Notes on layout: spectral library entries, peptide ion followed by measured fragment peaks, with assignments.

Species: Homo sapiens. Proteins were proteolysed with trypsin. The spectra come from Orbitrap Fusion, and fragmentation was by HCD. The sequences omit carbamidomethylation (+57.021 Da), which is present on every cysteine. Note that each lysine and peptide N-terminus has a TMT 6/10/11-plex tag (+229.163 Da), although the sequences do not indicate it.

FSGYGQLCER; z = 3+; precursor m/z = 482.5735
133.043 7 imm(C(cam))
136.075 100 imm(Y)
158.092 6 y1-NH3
164.046 3
169.061 4
175.119 29 y1
186.087 10 int. GQ
197.128 6
223.155 7
225.098 5
226.264 14
230.169 28 whole tag
231.841 3
248.180 5
249.133 15
251.150 4
253.092 5
262.084 3 int. CE-CO
271.176 3
274.122 3 int. LC
290.081 4 int. CE
294.155 14
304.160 7 y2
344.167 4 y5-H2O²⁺
344.256 4
349.243 5 a1
359.240 9
370.702 3
376.276 3
377.239 8 b1
405.187 11
425.765 8
436.278 3 a2
438.755 4
446.260 3 b2-H2O
447.167 8 y3-NH3
464.190 31 y3
464.270 21 b2
472.324 19
493.295 8 a3
503.282 4 b3-H2O
505.331 3
507.338 4
521.290 71 b3
577.274 25 y4
583.359 8
600.384 13
620.432 3
656.359 18 a4
684.354 15 b4
688.307 8 y5-NH3
705.340 6 y5
713.472 15
741.376 9 b5
745.326 7 y6-NH3
758.399 5
762.352 9 y6
804.544 7
805.544 12
807.525 4
808.549 3
869.432 4 b6
1206.815 4
1490.350 3
ID confidence: 99%

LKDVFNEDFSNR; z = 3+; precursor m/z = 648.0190
120.081 36 imm(F)
157.133 5
158.092 9 y1-NH3
159.092 6
175.119 34 y1
176.159 5
186.153 4
188.159 5
226.270 16
230.170 64 whole tag
248.181 5
255.109 5
272.134 10 y2-NH3
289.161 4 y2
315.257 9 a1
336.763 5
343.253 16 b1
350.761 5 b2²⁺
359.166 4 y3-NH3
372.280 14
376.195 5 y3
376.275 15
407.772 5
408.273 100 b3²⁺
447.313 10
456.337 5
457.807 15 b4²⁺
517.344 5
523.261 53 y4
531.347 10 b5²⁺
531.842 5
560.396 6
574.364 5
585.375 11
588.362 12 b6²⁺
638.288 12 y5
642.348 8 precursor-NH3³⁺
652.887 5 b7²⁺
653.380 5
658.406 12
701.884 5 b8-NH3²⁺
710.396 43 b8²⁺
746.461 5
787.432 5
800.405 7 y11²⁺
815.539 5 b3
856.493 5
856.949 4
857.489 7
875.388 11
881.381 10 y7
884.463 7 b11²⁺
892.466 6
892.965 26
924.489 5
925.495 5
1028.435 12 y8
1127.510 19 y9
1242.538 5 y10
1262.662 7
1265.672 5
1627.782 11
1631.805 5
1633.795 6
ID confidence: 99%

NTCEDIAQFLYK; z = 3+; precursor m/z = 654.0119
120.080 29 imm(F)
136.075 13 imm(Y)
159.091 8
171.090 7
175.118 7
176.159 3
183.055 4
200.102 5
201.123 4
226.278 9
230.169 40 whole tag
245.076 4
248.180 24
283.122 3
315.260 3
343.253 5
344.211 3 b1
344.740 4
358.738 6
376.275 45 y1
380.780 3
394.274 4
401.716 7
444.800 4
445.802 8
448.249 4
467.323 3
479.799 6
480.316 6
480.818 6
481.318 8
489.360 8
491.301 3
501.289 3
539.337 30 y2
546.385 13
546.833 7
557.343 4
561.322 5
562.354 6
568.362 7
582.337 3
603.853 17
604.352 100
605.294 6 b3
621.350 3
663.367 4
672.374 14
734.327 4 b4
758.422 9
759.414 3
777.422 4
799.495 8 y4
800.477 5
849.359 52 b5
962.443 9 b6
1033.470 8 b7
1034.493 3
1049.564 4
1050.571 8
1052.582 6
1150.640 3
1161.552 4 b8
1207.683 8
ID confidence: 99%

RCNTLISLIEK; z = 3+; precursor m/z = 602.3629
120.081 7
136.076 20
143.081 11
173.128 15 int. IS-CO
175.118 14
175.155 8
201.123 7 int. IS
211.107 8
226.262 50
230.170 87 whole tag
248.180 9
301.243 7
330.177 8
367.202 39
372.690 11 b4-NH3²⁺
376.275 100 y1
381.201 46 b4²⁺
386.270 7 b1
401.730 9
415.726 13
423.744 85
437.247 7
437.742 69 b5²⁺
438.739 7
480.284 26
487.308 13 y2-H2O
489.356 8
494.284 45 b6²⁺
504.313 7
505.318 96 y2
508.820 7
515.797 7
523.333 9
523.800 10
528.795 31 b7-H2O²⁺
537.798 62 b7²⁺
571.353 7
573.359 8
585.340 11 b8-H2O²⁺
594.341 15 b8²⁺
618.398 70 y3
637.374 11
637.870 31
680.410 8
694.419 13
717.374 10
731.488 19 y4
744.361 10 b4-NH3
761.405 10 b4
818.514 52 y5
824.484 14
824.973 17
825.988 9
830.439 8
833.401 9
846.479 14 a5
857.453 16 b5-NH3
858.471 10
874.478 23 b5
931.605 11 y6
959.572 10
1046.596 10 a7
1074.585 14 b7
1159.669 17
ID confidence: 99%

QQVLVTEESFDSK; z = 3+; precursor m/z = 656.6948
120.081 61 imm(F)
136.076 10
138.055 5
173.149 5
175.119 10
175.156 7
183.113 12 int. VT-H2O
185.092 6
199.071 5
201.123 6 int. VT
203.103 18 int. TE-CO
207.112 15 int. SF-CO
213.086 7 int. TE-H2O
226.262 6
230.170 77 whole tag
231.097 26 int. TE
235.108 6 int. SF
241.081 9 int. EE-H2O
243.647 9
248.180 27
259.090 7 int. EE
279.184 11
293.181 19
296.195 8
315.259 5
317.201 9
328.115 5
343.254 9
349.723 12
358.227 16 b1
360.141 6 int. TEE
375.258 7
376.276 41 y1
430.286 33
440.777 6
449.782 6
450.288 10
458.290 5 a2
463.308 84 y2
486.286 52 b2
515.384 9
543.371 68
544.387 10
557.363 17 a3
558.312 5
560.318 8 y3-H2O
578.334 67 y3
584.353 6
585.355 96 b3
591.868 5
628.450 5
698.440 100 b4
725.403 23 y4
769.512 7 a5
797.507 47 b5
812.434 27 y5
880.547 10 b6-H2O
898.564 11
906.510 5
923.469 6 y6-H2O
941.480 12 y6
1027.608 8
1171.564 5 y8
1225.653 5 b9-H2O
ID confidence: 99%